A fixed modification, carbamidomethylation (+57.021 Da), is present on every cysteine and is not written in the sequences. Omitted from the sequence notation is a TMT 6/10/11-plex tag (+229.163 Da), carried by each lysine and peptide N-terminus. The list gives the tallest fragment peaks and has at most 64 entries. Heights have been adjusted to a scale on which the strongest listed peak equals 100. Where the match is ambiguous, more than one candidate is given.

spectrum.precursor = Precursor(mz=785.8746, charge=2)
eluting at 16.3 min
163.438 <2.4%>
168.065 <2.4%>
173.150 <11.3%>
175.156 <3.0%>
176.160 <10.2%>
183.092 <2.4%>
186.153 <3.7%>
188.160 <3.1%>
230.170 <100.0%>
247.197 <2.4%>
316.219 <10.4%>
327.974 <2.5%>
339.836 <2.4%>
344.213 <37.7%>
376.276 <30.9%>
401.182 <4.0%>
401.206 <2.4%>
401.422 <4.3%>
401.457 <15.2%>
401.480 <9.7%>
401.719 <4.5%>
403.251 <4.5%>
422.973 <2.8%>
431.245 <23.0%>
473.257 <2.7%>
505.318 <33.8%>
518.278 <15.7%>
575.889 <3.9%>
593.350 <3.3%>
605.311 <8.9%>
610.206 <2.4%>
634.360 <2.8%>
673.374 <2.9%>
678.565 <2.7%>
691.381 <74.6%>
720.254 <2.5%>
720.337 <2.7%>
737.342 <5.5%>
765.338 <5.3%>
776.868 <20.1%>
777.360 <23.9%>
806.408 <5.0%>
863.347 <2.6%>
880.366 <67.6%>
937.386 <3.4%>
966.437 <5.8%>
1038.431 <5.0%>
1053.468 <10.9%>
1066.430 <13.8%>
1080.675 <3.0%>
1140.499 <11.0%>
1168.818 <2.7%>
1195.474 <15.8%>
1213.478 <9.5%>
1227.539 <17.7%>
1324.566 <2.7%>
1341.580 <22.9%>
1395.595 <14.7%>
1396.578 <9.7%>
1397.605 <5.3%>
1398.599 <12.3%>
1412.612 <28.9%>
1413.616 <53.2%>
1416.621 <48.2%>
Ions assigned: 376.28 y1 +K; 505.32 y2 +E; 634.36 y3 +E; 691.38 y4 +G; 806.41 y5 +N[Deamidated]; 966.44 y6 +C; 1053.47 y7 +S; 1140.50 y8 +S; 1227.54 y9 +S; 344.21 b1 +N; 431.25 b2 +S; 518.28 b3 +S; 605.31 b4 +S; 765.34 b5 +C; 880.37 b6 +N[Deamidated]; 937.39 b7 +G; 1066.43 b8 +E; 1195.47 b9 +E; 673.37 y4-H2O; 863.35 b6-NH3; 316.22 a1; 403.25 a2; 737.34 a5; 1038.43 a8; 776.87 p-H2O++; 777.36 p-NH3++; 230.17 tag ion
Match: NSSSCN[Deamidated]GEEK
ID confidence: firm, 99%
Modifications: deamidation on N6
Elemental formula: C56[13C]8H105N15[15N]2O26S
Monoisotopic mass: 1569.7346 Da
Bonds covered: 9 of 9
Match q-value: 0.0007
Source protein: Transcriptional regulator ATRX (Atrx, A0A8I6GFB1)
Residues: 319-328
Organism: Rattus norvegicus
Measured neutral mass: 1569.735 Da
Order taken from the database: none

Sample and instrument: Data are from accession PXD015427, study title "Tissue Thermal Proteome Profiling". The analysed material came from Rattus norvegicus. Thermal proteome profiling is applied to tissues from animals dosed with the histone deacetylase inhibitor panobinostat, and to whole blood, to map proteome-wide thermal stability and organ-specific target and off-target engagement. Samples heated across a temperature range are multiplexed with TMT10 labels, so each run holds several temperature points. Digest: trypsin. Data were collected with HCD fragmentation on Q Exactive.